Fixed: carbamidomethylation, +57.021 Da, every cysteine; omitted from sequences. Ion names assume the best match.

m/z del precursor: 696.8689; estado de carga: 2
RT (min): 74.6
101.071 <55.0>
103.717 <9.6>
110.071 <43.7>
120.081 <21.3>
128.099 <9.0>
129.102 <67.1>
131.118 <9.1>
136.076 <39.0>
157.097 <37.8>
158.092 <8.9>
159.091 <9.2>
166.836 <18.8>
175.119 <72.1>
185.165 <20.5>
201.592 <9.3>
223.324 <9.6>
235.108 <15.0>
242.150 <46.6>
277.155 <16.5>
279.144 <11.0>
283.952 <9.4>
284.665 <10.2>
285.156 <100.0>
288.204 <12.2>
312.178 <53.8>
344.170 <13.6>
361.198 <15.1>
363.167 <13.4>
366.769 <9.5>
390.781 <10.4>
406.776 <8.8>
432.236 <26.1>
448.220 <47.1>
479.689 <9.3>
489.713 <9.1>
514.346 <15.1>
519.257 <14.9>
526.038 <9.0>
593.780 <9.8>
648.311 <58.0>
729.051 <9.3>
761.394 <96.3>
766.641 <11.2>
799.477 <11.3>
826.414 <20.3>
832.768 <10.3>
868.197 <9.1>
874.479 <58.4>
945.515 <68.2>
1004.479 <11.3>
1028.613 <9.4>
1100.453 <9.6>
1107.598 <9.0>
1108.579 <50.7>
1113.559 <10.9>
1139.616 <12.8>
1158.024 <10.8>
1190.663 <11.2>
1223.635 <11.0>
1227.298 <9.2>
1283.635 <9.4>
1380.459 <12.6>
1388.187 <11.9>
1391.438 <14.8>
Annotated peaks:
mz,ion
175.119,y1
361.198,y2
432.236,y3
648.311,y5
761.394,y6
874.479,y7
945.515,y8
1108.579,y9
157.097,b1
285.156,b2
448.220,b3
519.257,b4
158.092,y1-NH3
344.170,y2-NH3
129.102,a1
235.108,int YA
363.167,int QYA
101.071,Imm-Q
136.076,Imm-Y
159.091,Imm-W
Putative IDs:
1) (+43.01)-LQYAIISEAWR [secure, 99%]
Chemical formula: C64H97N17O18
Theoretical neutral mass: 1391.7197 Da
Precursor mass error: +2.5 ppm
Bond coverage: 9 of 10
Protein's organism: Homo sapiens
Precursor neutral mass: 1391.723 Da

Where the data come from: Taxonomy: Homo sapiens. Sample conditions: clinical group: histologically normal; time: adult; material: CD4+ T cells; extract: basic reversed-phase peptide fractionation; method: basic reversed-phase fractionation, LTQ Orbitrap Velos; fraction: 01. Enzymatic digestion was performed using trypsin. Fragmentation was done with HCD.